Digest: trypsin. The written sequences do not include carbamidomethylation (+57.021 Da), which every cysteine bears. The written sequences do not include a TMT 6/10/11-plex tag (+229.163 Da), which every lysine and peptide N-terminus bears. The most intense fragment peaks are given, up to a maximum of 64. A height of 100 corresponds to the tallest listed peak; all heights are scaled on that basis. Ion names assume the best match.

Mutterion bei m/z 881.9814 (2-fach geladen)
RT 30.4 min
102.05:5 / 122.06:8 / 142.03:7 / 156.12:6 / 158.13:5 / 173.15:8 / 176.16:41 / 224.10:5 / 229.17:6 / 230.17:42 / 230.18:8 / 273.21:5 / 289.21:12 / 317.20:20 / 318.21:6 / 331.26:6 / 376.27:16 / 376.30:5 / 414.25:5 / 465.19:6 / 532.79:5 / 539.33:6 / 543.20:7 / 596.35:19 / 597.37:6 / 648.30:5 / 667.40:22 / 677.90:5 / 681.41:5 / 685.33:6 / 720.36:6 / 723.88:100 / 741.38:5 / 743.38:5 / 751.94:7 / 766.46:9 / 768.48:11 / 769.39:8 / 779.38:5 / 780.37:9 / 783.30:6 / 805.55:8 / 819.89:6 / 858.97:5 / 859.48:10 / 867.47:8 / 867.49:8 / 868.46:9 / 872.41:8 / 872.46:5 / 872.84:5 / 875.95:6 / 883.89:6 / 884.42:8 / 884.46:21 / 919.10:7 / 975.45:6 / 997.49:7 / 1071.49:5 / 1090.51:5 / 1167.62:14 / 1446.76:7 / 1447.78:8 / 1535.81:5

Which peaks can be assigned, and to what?
| m/z | ion |
|---|---|
| 723.88 | y11++ |
| 230.17 | intact tag |
| 667.40 | y4+ |
| 317.20 | b1+ |
| 596.35 | y3+ |
| 376.27 | y1+ |
| 1167.62 | b9+ |
| 289.21 | a1+ |
| 766.46 | y5+ |
| 868.46 | b6+ |
| 769.39 | b5+ |
| 997.49 | b7+ |
| 1446.76 | y11+ |
| 539.33 | y2+ |
| 102.05 | imm(E) |
| 414.25 | b2+ |

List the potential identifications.
SPPEEVEVAGYK [99%]

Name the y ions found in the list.
y1, y2, y3, y4, y5 and y11.

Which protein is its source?
Cytochrome P450 (HaLaN_06980, A0A699YY36, Haematococcus lacustris), residues 159 to 170; number of other genes with the same peptide: 1.